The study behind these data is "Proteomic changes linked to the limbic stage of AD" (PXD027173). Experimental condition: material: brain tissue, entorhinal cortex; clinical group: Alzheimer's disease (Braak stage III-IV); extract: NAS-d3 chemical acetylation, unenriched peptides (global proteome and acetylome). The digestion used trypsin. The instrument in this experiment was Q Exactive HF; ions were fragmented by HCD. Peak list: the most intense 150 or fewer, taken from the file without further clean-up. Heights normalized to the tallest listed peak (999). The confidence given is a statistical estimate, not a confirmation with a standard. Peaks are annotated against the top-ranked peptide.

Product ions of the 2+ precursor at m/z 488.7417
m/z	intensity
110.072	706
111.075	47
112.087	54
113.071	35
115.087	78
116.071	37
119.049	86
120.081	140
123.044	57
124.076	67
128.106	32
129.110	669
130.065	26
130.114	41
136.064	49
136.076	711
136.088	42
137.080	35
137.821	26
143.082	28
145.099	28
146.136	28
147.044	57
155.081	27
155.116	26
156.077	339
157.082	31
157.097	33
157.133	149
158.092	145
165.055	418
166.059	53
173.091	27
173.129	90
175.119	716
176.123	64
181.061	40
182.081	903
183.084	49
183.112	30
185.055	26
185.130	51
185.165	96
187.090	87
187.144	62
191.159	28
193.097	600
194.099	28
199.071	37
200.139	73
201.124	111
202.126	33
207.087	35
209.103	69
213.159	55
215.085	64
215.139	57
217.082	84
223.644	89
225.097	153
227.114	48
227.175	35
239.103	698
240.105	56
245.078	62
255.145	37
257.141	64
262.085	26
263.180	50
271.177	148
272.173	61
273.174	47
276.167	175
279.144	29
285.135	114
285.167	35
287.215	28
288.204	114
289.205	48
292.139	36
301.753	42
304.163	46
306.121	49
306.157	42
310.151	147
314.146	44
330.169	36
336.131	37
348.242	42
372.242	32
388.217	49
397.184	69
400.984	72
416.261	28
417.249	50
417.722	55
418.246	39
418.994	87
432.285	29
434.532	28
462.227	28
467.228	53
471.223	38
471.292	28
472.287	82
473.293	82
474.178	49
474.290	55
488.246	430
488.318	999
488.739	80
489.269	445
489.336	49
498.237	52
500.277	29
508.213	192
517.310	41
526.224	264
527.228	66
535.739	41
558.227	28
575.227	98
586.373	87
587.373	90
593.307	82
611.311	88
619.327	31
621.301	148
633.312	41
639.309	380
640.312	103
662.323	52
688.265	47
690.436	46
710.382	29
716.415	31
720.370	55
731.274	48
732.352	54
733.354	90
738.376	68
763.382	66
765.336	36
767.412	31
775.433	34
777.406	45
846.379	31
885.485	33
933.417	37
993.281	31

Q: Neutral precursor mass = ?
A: Mass (neutral) 975.469 Da, computed as (m/z − 1.00728) × 2.

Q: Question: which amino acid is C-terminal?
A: Y = tyrosine.

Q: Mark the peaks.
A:
110.072 immonium H
111.075 immonium H isotope
136.076 immonium Y
137.080 immonium Y isotope
145.099 a2
155.081 b2-18
173.091 b2
182.081 y1
183.084 y1 isotope
239.103 y2
240.105 y2 isotope
292.139 b3-18
310.151 b3
397.184 b4
467.228 internal HSEL
488.739 parent(2+)
508.213 b5-18
526.224 b5
527.228 b5 isotope
611.311 a6
621.301 b6-18
639.309 b6
640.312 b6 isotope
710.382 a7
720.370 b7-18
738.376 b7

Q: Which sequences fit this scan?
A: TAHSELVGY
Reliability: 99%